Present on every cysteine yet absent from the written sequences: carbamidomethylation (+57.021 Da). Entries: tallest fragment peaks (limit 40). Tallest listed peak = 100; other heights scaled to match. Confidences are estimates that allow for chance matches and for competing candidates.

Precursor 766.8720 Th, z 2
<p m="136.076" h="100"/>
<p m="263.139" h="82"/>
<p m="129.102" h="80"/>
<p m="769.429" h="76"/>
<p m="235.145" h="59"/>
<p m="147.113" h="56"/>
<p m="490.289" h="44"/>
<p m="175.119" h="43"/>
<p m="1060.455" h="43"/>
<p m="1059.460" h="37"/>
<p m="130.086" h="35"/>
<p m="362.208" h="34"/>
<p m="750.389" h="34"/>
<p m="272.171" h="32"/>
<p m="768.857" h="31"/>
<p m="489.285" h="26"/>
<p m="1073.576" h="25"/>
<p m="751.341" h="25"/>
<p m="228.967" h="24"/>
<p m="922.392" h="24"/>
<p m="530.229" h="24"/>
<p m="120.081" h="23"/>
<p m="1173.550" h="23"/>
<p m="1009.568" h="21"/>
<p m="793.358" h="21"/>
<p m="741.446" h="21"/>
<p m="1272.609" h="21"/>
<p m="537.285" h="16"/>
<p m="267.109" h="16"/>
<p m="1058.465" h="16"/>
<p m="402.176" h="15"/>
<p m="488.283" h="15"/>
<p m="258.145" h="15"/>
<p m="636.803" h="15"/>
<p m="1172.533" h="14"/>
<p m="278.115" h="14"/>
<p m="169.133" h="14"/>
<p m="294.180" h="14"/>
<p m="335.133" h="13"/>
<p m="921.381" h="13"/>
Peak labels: 129.10 y1-H2O; 130.09 y1-NH3; 136.08 imm Y; 147.11 y1; 235.15 a2; 258.15 y2-NH3; 263.14 b2; 362.21 b3; 1058.47 y8
Assignment: VYVIHEWDDTQK
Reliability: strong
Modifications: none
Molecular formula: C70H101N17O22
Theoretical neutral mass: 1531.7307 Da
Mass error: -0.8 ppm
Bond coverage: 4 of 11
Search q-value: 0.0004
Neutral mass: 1531.729 Da

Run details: Experimental condition: organism: Metallosphaera javensis; material: whole cells; treatment: none (host monoculture). Proteolysis: trypsin. Fragmentation by HCD; spectra measured on Orbitrap Exploris 480.